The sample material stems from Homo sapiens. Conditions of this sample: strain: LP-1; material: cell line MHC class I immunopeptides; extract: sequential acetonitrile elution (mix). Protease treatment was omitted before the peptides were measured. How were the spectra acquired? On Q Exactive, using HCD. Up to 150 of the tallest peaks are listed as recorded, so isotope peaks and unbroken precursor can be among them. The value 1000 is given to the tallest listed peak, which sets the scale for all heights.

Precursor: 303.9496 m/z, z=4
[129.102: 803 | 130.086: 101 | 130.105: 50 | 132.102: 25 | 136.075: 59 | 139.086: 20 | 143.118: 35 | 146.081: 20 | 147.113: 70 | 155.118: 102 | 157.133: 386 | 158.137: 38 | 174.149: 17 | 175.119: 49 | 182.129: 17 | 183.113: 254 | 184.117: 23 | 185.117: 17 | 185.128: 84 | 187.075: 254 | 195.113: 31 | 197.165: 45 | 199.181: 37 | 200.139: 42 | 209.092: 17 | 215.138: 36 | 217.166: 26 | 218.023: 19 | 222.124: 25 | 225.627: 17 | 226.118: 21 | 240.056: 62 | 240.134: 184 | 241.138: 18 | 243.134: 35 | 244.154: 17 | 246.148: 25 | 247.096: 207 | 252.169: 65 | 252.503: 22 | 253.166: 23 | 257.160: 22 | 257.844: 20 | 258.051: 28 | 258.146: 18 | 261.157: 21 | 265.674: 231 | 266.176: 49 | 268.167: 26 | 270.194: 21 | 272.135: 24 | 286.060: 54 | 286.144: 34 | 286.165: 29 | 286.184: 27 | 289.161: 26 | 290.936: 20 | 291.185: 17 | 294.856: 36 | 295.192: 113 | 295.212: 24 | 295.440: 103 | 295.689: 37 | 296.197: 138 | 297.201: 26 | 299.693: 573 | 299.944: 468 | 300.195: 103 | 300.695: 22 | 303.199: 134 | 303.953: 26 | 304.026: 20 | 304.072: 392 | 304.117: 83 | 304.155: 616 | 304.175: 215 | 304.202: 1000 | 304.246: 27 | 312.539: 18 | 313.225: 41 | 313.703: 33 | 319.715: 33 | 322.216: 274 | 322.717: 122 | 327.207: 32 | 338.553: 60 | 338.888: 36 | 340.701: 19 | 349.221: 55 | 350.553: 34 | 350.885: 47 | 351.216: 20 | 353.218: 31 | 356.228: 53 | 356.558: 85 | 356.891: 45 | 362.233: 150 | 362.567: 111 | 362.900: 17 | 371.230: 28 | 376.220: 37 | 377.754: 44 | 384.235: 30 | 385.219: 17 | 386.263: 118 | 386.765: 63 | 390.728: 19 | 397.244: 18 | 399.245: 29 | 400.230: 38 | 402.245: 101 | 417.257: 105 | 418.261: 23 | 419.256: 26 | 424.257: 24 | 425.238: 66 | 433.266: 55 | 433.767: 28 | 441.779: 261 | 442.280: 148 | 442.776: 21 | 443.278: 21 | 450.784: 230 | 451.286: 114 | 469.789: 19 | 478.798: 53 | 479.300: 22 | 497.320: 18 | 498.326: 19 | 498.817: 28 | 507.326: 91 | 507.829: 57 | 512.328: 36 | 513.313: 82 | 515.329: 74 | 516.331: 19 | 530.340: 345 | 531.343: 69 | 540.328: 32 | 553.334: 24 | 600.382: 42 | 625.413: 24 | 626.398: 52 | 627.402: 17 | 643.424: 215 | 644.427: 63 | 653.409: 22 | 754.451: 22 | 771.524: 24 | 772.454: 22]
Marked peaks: y1-H2O at 129.102 | y1-NH3 at 130.086 | y1-H2O M+1 at 130.105 | y1 at 147.113 | AI-CO internal at 157.133 | AI-CO internal M+1 at 158.137 | b2-H2O at 182.129 | b2-NH3 at 183.113 | b2-NH3 M+1 at 184.117 | AI internal at 185.128 | b2 at 200.139 | IE-CO internal at 215.138 | EK-H2O internal at 240.134 | EK-H2O internal M+1 at 241.138 | IE internal at 243.134 | y4-NH3 2+ at 257.160 | y6 3+ at 257.844 | EK internal at 258.146 | y2 at 261.157 | y4 2+ at 265.674 | y4 2+ M+1 at 266.176 | LR internal at 270.194 | b3-H2O at 295.212 | b3-NH3 at 296.197 | b3-NH3 M+1 at 297.201 | precursor-NH3 4+ at 299.693 | precursor-NH3 4+ M+1 at 299.944 | precursor-NH3 4+ M+2 at 300.195 | precursor 4+ at 303.953 | b3 at 313.225 | y5-NH3 2+ at 313.703 | y5 2+ at 322.216 | y5 2+ M+1 at 322.717 | y8 3+ at 338.553 | y8 3+ M+1 at 338.888 | IEK-H2O internal at 353.218 | b9 3+ at 356.228 | y9 3+ at 362.233 | y9 3+ M+1 at 362.567 | y9 3+ M+2 at 362.900 | IEK internal at 371.230 | y6-NH3 2+ at 377.754 | LRN internal at 384.235 | y6 2+ at 386.263 | y6 2+ M+1 at 386.765 | y3-H2O at 399.245 | y3-NH3 at 400.230 | y3 at 417.257 | y3 M+1 at 418.261 | b4-H2O at 424.257 | b4-NH3 at 425.238 | y7-H2O 2+ at 441.779 | y7-H2O 2+ M+1 at 442.280 | y7 2+ at 450.784 | y7 2+ M+1 at 451.286 | ILRN internal at 497.320 | y8-H2O 2+ at 498.326 | y8-NH3 2+ at 498.817 | y8 2+ at 507.326 | y8 2+ M+1 at 507.829 | y4-H2O at 512.328 | y4-NH3 at 513.313 | y4 at 530.340 | y4 M+1 at 531.343 | b5-NH3 at 553.334 | y5-NH3 at 626.398 | y5-NH3 M+1 at 627.402 | y5 at 643.424 | y5 M+1 at 644.427 | y6 at 771.524
Ranking:
  KAIEKILRNK (confidence 99%)
Modified residues: none
Chemical formula: C54H101N17O14
Error: -1.7 ppm
Source protein: Endoribonuclease Dicer (DICER1, Q9UPY3)
Protein's organism: Homo sapiens